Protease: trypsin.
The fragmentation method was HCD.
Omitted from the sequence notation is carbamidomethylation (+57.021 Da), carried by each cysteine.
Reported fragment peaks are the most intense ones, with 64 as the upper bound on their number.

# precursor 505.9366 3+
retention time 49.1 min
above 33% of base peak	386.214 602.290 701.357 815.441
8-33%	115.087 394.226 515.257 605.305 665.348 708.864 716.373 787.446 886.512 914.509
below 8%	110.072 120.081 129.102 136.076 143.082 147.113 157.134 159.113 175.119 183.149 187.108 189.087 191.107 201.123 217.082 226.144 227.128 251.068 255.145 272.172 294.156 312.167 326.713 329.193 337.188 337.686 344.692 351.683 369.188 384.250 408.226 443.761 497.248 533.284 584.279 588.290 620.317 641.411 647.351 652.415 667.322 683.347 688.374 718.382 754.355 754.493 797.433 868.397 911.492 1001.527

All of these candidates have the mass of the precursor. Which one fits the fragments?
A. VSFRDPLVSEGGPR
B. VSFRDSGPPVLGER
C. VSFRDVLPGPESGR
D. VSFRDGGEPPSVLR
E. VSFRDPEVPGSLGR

Answer: A

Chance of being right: 99%
Labelled peaks: Imm-F = 120.081; a2+ = 159.113; y1+ = 175.119; b2+ = 187.108; SE-CO internal = 189.087; SE internal = 217.082; y2-NH3+ = 255.145; y2+ = 272.172; y3-NH3+ = 312.167; y3+ = 329.193; b6++ = 351.683; y4-NH3+ = 369.188; y4+ = 386.214; b7++ = 408.226; y5-H2O+ = 497.248; y5+ = 515.257; y6-H2O+ = 584.279; y6+ = 602.290; b5+ = 605.305; y12++ = 665.348; y7-H2O+ = 683.347; y7+ = 701.357; y13++ = 708.864; a7+ = 787.446; b7-H2O+ = 797.433; b7+ = 815.441; a8+ = 886.512; y9+ = 911.492; b8+ = 914.509